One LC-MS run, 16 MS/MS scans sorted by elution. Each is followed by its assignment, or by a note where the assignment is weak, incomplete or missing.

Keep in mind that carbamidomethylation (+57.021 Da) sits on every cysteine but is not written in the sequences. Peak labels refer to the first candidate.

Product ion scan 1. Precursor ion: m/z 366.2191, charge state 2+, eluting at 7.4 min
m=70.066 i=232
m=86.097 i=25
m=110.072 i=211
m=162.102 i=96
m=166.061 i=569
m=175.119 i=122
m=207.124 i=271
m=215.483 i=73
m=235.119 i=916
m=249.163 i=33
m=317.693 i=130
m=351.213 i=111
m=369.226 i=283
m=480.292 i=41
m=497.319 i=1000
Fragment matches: none made
Peptide call: unidentified

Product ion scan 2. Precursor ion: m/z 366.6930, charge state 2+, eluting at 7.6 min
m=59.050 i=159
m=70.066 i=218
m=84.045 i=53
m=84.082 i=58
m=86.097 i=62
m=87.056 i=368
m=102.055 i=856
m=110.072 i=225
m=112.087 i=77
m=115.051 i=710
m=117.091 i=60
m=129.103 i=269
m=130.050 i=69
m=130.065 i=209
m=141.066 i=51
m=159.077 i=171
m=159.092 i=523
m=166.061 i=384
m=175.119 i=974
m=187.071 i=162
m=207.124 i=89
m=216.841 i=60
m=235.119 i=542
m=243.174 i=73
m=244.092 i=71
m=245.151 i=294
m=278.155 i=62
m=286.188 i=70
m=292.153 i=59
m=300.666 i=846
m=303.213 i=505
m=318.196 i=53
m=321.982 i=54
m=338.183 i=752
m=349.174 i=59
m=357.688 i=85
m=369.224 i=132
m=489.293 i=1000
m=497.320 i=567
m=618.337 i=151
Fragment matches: none made
Peptide call: no peptide assigned

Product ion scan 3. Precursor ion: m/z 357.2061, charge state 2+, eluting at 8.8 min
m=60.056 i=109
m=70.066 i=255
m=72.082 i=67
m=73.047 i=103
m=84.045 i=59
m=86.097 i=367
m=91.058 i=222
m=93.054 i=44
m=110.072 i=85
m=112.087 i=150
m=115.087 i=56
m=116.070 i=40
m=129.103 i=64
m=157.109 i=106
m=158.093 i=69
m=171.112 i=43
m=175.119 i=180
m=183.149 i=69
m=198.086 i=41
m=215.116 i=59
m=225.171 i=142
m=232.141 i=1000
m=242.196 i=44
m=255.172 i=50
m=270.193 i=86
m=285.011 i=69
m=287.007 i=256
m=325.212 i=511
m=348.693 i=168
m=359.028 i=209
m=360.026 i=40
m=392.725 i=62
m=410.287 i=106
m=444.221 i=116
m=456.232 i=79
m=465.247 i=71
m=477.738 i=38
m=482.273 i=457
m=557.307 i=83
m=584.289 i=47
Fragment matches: none made
Peptide call: unassigned

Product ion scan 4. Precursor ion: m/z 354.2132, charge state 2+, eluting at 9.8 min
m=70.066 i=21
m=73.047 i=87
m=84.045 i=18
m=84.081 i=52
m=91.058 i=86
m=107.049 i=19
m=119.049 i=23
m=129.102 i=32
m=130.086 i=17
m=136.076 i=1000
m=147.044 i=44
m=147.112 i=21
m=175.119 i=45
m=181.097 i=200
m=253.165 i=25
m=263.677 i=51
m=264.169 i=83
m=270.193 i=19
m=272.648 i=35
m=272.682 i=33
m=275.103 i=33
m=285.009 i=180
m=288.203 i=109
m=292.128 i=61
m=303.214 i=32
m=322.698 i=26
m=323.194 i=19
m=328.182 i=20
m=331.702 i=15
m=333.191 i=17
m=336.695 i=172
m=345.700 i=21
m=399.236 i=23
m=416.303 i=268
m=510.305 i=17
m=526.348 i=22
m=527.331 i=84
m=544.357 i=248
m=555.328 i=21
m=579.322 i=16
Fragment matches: none made
Peptide call: unidentified

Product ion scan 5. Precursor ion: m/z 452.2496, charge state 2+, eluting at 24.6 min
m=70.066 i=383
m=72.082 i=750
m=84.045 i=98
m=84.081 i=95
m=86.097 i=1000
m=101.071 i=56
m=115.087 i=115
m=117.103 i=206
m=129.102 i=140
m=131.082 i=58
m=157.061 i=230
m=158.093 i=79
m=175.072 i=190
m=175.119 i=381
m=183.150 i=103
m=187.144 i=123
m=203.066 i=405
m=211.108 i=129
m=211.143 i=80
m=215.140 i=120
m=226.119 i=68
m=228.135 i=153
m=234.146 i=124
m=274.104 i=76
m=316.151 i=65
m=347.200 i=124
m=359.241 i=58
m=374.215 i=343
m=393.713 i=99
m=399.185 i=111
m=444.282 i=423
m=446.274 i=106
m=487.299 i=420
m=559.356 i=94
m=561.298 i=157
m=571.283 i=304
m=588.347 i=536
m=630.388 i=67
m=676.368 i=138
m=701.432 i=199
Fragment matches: 175.119 y1, 374.215 y3, 487.299 y4, 588.347 y5, 701.432 y6, 203.066 b2, 316.151 b3, 158.093 y1-NH3, 399.185 b4-H2O, 175.072 a2, 187.144 int(LT-CO), 215.140 int(LT), 84.045 imm. Q-NH3, 86.097 imm. L/I, 101.071 imm. Q
Peptide call: SDLTIAQR
Conf.: 90%

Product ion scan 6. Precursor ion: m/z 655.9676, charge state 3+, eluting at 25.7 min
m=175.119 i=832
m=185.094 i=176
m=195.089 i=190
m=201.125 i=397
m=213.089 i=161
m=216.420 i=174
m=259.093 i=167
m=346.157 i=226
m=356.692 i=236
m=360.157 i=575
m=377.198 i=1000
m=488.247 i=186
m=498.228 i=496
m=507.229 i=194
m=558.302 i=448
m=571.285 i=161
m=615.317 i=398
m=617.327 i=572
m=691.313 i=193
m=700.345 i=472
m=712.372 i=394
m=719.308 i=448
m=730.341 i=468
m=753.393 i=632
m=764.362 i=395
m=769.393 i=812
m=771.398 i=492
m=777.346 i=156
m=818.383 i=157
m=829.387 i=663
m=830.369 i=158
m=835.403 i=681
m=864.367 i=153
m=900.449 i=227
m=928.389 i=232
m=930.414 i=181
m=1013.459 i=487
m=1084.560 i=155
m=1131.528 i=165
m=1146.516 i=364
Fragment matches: 175.119 y1, 488.247 y4, 753.393 y7, 377.198 y7++, 928.389 b9
Peptide call: PPSTM[Oxidation]PADDPTSPPAPTDR
Conf.: 60%
Probably co-isolated: CGGHLGHVFDDGPGPTGQR, 3+, precursor 655.30. Ions: 558.302 y5, 712.372 y7, 719.308 b7, 769.393 y8, 1146.516 y11

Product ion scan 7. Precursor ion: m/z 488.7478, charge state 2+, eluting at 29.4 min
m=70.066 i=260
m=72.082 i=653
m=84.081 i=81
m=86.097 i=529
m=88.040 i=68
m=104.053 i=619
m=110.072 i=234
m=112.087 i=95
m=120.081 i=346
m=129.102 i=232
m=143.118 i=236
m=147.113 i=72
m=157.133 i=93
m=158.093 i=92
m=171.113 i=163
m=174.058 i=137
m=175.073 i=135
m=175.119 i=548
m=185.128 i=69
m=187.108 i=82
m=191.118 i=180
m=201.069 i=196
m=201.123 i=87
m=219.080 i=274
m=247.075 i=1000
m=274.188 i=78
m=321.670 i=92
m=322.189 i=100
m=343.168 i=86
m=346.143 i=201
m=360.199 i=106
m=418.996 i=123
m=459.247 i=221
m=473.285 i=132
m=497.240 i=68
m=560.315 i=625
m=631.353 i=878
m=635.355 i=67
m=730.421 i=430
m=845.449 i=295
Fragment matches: none made
Peptide call: unidentified

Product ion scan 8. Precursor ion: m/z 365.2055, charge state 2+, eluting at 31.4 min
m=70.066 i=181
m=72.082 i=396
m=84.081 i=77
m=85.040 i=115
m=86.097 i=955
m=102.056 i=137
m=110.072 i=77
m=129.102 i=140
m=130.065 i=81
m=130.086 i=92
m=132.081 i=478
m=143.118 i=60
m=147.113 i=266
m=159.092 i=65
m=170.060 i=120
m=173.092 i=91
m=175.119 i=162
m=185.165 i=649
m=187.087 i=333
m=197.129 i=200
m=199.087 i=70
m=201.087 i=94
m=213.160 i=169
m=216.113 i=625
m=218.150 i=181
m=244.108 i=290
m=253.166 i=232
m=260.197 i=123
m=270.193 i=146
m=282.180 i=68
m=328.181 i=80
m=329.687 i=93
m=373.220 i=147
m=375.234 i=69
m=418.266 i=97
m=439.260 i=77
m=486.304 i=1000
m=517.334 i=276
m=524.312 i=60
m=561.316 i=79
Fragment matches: none made
Peptide call: not identified

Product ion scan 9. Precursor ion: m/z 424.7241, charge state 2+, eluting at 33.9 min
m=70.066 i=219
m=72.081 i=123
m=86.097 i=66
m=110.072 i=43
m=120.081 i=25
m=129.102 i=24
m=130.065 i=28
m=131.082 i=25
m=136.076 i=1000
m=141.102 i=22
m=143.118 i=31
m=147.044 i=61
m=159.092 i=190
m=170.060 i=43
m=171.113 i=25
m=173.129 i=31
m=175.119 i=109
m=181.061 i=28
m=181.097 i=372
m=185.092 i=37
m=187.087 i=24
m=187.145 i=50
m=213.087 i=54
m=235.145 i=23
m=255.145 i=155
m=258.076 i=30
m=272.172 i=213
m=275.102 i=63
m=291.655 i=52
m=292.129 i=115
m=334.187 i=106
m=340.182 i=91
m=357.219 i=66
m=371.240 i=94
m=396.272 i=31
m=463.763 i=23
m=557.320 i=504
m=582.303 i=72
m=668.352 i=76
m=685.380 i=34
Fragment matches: none made
Peptide call: unassigned

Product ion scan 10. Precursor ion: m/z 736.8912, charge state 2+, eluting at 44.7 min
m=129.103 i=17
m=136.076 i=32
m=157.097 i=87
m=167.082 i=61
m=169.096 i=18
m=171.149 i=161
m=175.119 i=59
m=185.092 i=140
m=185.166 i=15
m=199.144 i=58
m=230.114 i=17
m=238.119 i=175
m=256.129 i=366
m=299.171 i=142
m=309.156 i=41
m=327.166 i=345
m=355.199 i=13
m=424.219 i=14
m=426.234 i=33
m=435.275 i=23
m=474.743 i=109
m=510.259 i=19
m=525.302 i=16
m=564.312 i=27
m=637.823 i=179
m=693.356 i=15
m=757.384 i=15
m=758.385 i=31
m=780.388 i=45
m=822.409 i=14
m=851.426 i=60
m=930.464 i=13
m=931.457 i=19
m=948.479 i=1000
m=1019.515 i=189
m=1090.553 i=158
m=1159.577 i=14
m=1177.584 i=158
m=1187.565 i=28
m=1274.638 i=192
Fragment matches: none made
Peptide call: no peptide assigned

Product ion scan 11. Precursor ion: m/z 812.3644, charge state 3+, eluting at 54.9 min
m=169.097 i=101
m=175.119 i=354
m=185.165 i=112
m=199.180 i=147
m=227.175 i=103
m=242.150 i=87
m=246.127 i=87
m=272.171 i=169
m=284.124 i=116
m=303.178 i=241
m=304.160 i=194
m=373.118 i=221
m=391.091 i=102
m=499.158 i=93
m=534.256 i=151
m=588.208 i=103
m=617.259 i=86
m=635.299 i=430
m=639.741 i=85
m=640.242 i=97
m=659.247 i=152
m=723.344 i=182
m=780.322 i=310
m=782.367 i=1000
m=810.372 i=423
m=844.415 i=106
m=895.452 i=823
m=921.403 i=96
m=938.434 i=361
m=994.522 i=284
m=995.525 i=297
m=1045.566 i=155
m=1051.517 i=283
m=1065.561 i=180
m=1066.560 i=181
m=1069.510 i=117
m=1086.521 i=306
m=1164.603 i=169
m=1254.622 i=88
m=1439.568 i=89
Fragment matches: none made
Peptide call: no reliable match
Several fragments fit a peptide of similar m/z: LLDCDYPCDSGAAVIFTTEER, 3+, precursor 811.36. Ions: 175.119 y1, 227.175 b2, 304.160 y2, 617.259 b5, 635.299 y5, 780.322 b6, 782.367 y6, 895.452 y7, 994.522 y8, 1065.561 y9

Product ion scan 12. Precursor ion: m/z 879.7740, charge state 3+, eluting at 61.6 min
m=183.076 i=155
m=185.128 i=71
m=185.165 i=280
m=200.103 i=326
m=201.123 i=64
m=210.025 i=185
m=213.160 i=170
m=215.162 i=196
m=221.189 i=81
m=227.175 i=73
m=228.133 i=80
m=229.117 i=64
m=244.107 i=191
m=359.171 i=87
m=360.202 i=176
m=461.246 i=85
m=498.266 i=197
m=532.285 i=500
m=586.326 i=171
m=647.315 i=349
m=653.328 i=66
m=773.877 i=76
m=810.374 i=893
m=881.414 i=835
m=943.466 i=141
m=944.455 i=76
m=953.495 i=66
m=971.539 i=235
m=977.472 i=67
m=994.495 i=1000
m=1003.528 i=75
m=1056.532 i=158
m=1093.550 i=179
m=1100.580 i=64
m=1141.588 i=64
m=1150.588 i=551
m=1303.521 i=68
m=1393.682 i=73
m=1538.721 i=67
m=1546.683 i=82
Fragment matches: none made
Peptide call: no peptide assigned
Several fragments fit a peptide of similar m/z: AQLNAATTTVQGSGWGVLAYDATGQR, 3+, precursor 879.44. Ions: 200.103 b2, 360.202 y3, 461.246 y4, 498.266 b5, 532.285 y5, 647.315 y6, 810.374 y7, 881.414 y8, 994.495 y9, 1150.588 y11, 1393.682 y13

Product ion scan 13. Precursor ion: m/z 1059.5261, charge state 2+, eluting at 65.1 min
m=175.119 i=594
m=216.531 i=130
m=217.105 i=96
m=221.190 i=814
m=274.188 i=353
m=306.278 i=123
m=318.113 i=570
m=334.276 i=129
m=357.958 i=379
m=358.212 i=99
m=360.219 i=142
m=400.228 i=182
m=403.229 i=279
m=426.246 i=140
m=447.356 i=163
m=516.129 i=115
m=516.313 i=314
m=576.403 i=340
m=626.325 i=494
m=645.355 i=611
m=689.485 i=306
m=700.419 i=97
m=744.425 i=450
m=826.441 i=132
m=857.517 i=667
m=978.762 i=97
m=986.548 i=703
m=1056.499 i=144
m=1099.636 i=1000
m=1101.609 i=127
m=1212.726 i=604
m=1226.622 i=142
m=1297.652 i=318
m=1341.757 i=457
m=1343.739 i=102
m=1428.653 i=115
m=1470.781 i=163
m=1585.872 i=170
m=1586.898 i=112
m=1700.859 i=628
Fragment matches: none made
Peptide call: unidentified

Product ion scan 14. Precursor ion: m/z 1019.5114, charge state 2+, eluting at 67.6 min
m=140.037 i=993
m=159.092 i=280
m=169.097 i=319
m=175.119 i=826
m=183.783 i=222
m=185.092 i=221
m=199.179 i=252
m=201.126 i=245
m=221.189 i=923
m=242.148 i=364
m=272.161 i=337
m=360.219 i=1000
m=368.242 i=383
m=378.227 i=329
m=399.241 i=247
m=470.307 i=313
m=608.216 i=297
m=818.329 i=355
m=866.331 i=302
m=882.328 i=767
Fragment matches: none made
Peptide call: unknown

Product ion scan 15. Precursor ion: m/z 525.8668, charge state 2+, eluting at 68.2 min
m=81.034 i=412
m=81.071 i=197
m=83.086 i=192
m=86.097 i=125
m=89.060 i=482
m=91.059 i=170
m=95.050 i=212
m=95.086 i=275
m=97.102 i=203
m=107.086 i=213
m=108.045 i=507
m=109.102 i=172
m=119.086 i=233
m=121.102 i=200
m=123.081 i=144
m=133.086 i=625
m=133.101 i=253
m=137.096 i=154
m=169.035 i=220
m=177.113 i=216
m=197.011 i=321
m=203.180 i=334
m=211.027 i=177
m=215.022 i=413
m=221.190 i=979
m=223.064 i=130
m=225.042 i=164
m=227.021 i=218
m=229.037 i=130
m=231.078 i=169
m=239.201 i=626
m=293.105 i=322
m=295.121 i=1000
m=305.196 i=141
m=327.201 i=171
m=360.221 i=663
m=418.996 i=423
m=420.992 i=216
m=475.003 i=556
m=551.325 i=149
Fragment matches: none made
Peptide call: no confident match

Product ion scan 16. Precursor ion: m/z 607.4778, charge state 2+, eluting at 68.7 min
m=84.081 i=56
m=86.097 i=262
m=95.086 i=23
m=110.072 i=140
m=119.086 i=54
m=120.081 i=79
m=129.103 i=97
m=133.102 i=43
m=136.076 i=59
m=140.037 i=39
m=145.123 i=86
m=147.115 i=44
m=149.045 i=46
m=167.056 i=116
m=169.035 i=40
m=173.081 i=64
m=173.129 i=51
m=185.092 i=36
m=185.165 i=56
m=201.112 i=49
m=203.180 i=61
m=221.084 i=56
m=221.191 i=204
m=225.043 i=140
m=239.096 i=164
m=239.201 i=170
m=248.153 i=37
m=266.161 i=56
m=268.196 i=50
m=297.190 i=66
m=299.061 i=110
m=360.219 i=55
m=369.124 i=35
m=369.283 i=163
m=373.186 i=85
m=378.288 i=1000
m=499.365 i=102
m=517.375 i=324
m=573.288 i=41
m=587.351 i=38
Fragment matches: none made
Peptide call: no peptide assigned

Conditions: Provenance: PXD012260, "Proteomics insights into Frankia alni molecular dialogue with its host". Sample: Frankia alni ACN14a. Recorded for this sample: strain: ACN14a. enzyme=trypsin. Instrument for these spectra: Q Exactive.